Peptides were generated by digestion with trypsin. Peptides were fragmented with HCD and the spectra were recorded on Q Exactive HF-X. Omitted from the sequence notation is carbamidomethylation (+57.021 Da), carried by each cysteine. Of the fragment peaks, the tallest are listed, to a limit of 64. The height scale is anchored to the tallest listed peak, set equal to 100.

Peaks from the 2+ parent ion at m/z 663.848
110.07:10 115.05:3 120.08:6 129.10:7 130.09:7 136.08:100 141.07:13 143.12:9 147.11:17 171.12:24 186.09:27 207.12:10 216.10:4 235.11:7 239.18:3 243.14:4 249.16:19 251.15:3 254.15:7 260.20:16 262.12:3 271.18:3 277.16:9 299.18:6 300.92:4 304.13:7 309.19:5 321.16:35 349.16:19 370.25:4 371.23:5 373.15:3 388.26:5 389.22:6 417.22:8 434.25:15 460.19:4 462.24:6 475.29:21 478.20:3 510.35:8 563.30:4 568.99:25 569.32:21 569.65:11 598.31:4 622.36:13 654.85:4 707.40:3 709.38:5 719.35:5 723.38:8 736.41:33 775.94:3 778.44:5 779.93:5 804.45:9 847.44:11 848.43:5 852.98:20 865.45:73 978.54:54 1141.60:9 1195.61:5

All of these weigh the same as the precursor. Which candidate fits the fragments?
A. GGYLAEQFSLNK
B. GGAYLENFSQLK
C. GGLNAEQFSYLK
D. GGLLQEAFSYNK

B - GGAYLENFSQLK. Matched b and y ions by option: 5 for A, 13 for B, 3 for C and 3 for D.

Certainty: high
Fragment matches: y1 +K 147.11; y2 +L 260.20; y3 +Q 388.26; y4 +S 475.29; y5 +F 622.36; y6 +N 736.41; y7 +E 865.45; y8 +L 978.54; y9 +Y 1141.60; b2 +GG 115.05; b3 +A 186.09; b4 +Y 349.16; b5 +L 462.24; y1-H2O 129.10; y1-NH3 130.09; y3-H2O 370.25; y3-NH3 371.23; y7-H2O 847.44; y7-NH3 848.43; y10-NH3 1195.61; y10-NH3^2 598.31; a4 321.16; a5 434.25; internal-AY-CO 207.12; internal-SQ 216.10; internal-AY 235.11; internal-LE 243.14; internal-YL-CO 249.16; internal-NF 262.12; internal-YL 277.16; internal-ENFS 478.20; F immonium 120.08; Y immonium 136.08